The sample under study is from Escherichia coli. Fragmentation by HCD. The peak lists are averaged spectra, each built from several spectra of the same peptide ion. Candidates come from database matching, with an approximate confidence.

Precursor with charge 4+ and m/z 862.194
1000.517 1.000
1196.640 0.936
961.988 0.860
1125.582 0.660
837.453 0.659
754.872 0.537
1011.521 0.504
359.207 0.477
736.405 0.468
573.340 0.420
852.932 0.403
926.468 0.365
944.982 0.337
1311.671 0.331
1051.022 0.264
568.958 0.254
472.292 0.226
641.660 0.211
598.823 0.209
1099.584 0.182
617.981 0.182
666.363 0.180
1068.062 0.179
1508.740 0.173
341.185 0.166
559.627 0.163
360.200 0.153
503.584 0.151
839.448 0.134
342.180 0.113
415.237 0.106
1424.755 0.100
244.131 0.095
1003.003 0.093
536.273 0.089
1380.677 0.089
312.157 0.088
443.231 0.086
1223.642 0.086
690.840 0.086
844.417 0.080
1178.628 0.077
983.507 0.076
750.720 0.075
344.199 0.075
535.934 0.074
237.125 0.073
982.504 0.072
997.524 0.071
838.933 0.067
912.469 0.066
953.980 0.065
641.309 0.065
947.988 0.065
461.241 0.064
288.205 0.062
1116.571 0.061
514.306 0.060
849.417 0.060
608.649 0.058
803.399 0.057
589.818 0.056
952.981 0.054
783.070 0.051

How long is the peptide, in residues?
A total of 31 residues.

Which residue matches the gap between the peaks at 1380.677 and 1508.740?
The separation is 128.063, consistent with glutamine (Q) at residue mass 128.059.

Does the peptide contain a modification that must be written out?
No, there is none to report.

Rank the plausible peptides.
* TTGDKQAFHSAHVQPVFAVLDPVYTYTLPSR, probability 99%

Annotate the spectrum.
{"internal DK": 244.131, "internal DPV": 312.157, "y(3)-NH3": 342.180, "internal PVF": 344.199, "y(3)": 359.207, "internal PVY": 360.200, "internal PVFA": 415.237, "internal DKQA": 443.231, "internal PVYT": 461.241, "y(4)": 472.292, "b(14)+++": 503.584, "internal PVFAV": 514.306, "b(15)+++": 535.934, "b(15)+++ M+1": 536.273, "b(16)+++": 568.958, "y(5)": 573.340, "y(10)-H2O++": 589.818, "y(10)++": 598.823, "b(17)+++": 617.981, "b(12)++": 641.309, "b(18)+++": 641.660, "b(13)++": 690.840, "y(6)": 736.405, "b(21)+++": 750.720, "b(14)++": 754.872, "b(22)+++": 783.070, "b(15)++": 803.399, "y(7)": 837.453, "b(16)-NH3++": 844.417, "b(8)": 849.417, "b(16)++": 852.932, "b(17)++": 926.468, "b(18)-H2O++": 952.981, "b(18)++": 961.988, "y(8)-H2O": 982.504, "y(8)-H2O M+1": 983.507, "y(8)": 1000.517, "b(19)-NH3++": 1003.003, "b(19)++": 1011.521, "b(20)++": 1068.062, "y(9)": 1099.584, "b(21)-H2O++": 1116.571, "b(21)++": 1125.582, "y(10)-H2O": 1178.628, "y(10)": 1196.640, "b(23)++": 1223.642, "y(11)": 1311.671, "b(13)": 1380.677, "y(12)": 1424.755, "b(14)": 1508.740}

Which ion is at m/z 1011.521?
The peak at m/z 1011.521 is the ion b(19)++, which here means the first 19 residues (TTGDKQAFHSAHVQPVFAV), charge 2+.

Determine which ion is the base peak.
At m/z 1000.517: y(8), corresponding to the last 8 residues (YTYTLPSR), charge 1+.